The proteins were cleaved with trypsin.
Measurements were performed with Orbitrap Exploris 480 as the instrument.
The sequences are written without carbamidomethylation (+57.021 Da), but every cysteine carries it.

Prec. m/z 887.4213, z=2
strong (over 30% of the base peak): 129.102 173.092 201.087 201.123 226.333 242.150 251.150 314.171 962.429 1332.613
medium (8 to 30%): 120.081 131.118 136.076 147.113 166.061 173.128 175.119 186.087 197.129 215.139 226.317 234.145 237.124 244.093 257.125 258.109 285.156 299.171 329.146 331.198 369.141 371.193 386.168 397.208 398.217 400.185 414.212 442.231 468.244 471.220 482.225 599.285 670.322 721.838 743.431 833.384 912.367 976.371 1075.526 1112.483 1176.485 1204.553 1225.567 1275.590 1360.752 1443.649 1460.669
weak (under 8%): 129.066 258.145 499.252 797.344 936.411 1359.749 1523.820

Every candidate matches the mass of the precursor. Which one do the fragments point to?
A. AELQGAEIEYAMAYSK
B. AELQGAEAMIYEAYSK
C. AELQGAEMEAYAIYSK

Option A, AELQGAEIEYAMAYSK.

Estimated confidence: high
Fragment assignments: {"int(GA)": 129.066, "y_1-H2O": 129.102, "imm. Y": 136.076, "y_1": 147.113, "a_2": 173.092, "int(QG)": 186.087, "b_2": 201.087, "y_2": 234.145, "int(LQ)": 242.150, "int(QGA)": 257.125, "int(GAE)": 258.109, "int(LQG)": 299.171, "b_3": 314.171, "int(ELQ)": 371.193, "int(QGAE)": 386.168, "y_3": 397.208, "b_4": 442.231, "y_4": 468.244, "b_5-NH3": 482.225, "b_5": 499.252, "y_5": 599.285, "y_6": 670.322, "y_13-H2O^2+": 721.838, "y_7": 833.384, "y_8": 962.429, "y_10": 1204.553, "y_11": 1275.590, "y_12": 1332.613, "y_13-NH3": 1443.649, "y_13": 1460.669}